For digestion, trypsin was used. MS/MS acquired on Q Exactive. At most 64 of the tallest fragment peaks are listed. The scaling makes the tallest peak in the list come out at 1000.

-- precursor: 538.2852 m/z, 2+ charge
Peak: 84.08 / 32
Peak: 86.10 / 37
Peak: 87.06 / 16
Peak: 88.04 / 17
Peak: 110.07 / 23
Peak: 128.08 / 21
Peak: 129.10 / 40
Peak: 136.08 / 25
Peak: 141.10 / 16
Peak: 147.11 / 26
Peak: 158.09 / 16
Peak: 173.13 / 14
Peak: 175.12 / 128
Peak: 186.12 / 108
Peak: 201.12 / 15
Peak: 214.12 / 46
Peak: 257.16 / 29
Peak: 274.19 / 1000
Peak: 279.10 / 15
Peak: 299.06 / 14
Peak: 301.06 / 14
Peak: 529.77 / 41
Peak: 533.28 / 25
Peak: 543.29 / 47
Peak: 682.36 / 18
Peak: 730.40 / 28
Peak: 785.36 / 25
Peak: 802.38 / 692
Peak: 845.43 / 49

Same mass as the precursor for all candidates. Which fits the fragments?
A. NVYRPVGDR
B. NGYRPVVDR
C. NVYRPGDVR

It's C: NVYRPGDVR.

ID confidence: 0.98
Matched peaks: a1+ (87.06) | immonium D (88.04) | immonium Y (136.08) | y1-NH3+ (158.09) | y1+ (175.12) | a2+ (186.12) | b2+ (214.12) | y2-NH3+ (257.16) | y2+ (274.19) | parent-NH3++ (529.77) | b4+ (533.28) | y5+ (543.29) | y6-NH3+ (682.36) | b7-NH3+ (785.36) | b7+ (802.38) | y7-NH3+ (845.43)